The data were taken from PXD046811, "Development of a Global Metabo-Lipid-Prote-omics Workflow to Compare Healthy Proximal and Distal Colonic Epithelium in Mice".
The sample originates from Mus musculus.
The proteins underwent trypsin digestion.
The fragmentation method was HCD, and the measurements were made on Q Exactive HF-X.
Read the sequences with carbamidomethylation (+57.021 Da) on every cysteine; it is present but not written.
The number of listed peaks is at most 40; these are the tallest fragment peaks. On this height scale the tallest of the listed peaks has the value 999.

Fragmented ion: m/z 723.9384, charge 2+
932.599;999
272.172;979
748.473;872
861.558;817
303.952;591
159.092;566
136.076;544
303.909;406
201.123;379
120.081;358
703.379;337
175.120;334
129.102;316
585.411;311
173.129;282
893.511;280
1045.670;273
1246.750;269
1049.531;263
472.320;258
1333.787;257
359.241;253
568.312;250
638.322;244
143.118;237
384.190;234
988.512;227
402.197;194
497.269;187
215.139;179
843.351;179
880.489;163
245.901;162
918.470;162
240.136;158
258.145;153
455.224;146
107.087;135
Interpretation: LSGGSLALYLLALR
Certainty: 0.99
Close rivals: none in contention
Mods: none; Elemental formula: C67H115N17O18; Calculated mass: 1445.8606 Da; Precursor mass error: +1.1 ppm; Explained intensity: 54%; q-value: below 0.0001; Species: Mus musculus
Fragment matches: 932.599 (y8) | 748.473 (y6) | 861.558 (y7) | 136.076 (imm(Y)) | 201.123 (b2) | 175.120 (y1) | 585.411 (y5) | 173.129 (a2) | 1045.670 (y9) | 1246.750 (y12) | 472.320 (y4) | 1333.787 (y13) | 359.241 (y3) | 568.312 (b7-H2O) | 384.190 (b5-H2O) | 402.197 (b5) | 497.269 (b6-H2O) | 240.136 (b3-H2O) | 258.145 (b3)